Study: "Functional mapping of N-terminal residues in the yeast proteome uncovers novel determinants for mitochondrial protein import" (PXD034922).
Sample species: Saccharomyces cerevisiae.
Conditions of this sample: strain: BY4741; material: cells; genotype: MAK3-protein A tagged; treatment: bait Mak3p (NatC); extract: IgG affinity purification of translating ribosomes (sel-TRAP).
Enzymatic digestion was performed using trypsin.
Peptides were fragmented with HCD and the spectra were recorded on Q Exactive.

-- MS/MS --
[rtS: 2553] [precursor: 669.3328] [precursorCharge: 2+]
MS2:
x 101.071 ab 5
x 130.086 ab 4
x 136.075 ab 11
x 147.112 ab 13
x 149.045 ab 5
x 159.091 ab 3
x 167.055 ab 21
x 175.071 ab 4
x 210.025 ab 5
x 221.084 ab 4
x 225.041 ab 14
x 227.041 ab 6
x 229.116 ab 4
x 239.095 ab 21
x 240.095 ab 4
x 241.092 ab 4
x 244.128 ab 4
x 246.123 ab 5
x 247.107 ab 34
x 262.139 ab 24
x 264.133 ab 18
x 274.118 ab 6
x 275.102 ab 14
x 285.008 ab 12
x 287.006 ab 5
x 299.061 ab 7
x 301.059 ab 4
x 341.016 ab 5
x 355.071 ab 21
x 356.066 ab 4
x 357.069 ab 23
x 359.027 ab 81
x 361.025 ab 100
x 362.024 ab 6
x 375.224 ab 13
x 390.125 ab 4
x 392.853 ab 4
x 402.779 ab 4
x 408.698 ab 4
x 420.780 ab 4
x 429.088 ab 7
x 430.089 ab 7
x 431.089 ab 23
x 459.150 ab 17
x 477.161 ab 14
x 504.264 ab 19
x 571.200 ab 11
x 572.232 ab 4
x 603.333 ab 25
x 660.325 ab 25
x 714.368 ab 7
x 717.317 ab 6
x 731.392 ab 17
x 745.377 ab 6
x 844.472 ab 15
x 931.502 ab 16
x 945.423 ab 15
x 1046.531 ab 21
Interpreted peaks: 147.112 -> y1 +K, 262.139 -> y2 +D, 375.224 -> y3 +I, 504.264 -> y4 +E, 603.333 -> y5 +V, 731.392 -> y6 +Q, 844.472 -> y7 +L, 931.502 -> y8 +S, 1046.531 -> y9 +D, 130.086 -> y1-NH3, 244.128 -> y2-H2O, 714.368 -> y6-NH3, 274.118 -> b2-H2O, 275.102 -> b2-NH3, 390.125 -> b3-NH3, 477.161 -> b4-NH3, 717.317 -> b6-H2O, 945.423 -> b8-H2O, 101.071 -> a1, 264.133 -> a2, 660.325 -> precursor-H2O++, 136.075 -> Imm-Y
Top candidate: QYDSLQVEIDK
Estimated confidence: 99%
Could also be: -
Modifications: none
Chemical formula: C58H92N14O22
Calculated monoisotopic mass: 1336.6511 Da
Matched intensity: 37%
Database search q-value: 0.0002
Protein match: General negative regulator of transcription subunit 3 (NOT3, P06102)
Measured neutral mass: 1336.651 Da
Order not shown by the fragments: Q1-Y2